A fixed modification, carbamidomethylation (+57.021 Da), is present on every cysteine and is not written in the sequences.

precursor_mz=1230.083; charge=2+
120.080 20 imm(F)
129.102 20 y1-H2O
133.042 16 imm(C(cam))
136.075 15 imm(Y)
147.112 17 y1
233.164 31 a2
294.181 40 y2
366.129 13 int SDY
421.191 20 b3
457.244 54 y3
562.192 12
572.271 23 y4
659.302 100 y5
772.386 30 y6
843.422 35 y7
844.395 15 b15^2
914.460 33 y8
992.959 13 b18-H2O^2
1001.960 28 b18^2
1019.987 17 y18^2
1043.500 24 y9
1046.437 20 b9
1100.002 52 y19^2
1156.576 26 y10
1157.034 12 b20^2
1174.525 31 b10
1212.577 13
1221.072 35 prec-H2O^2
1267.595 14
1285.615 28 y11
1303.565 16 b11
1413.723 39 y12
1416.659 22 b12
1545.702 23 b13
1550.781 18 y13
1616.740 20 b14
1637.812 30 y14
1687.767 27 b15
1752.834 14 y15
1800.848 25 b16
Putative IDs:
#1 FICGTQDSHKELEAAISDYFK (0.99)
PTMs: only the fixed ones | Chemical formula: C109H163N27O36S | Theoretical neutral mass: 2458.1475 Da | Cleavages seen: 17 of 20 | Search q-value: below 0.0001 | Neutral mass: 2458.151 Da | Stretches of unproven order: F1-I2, G4-Q6

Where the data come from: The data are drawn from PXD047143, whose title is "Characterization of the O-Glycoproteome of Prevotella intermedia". The sample originates from Prevotella intermedia ATCC 25611 = DSM 20706. Experimental condition: strain: ATCC 25611. The proteins were cleaved with trypsin. Mass spectrometer: Orbitrap Fusion Lumos.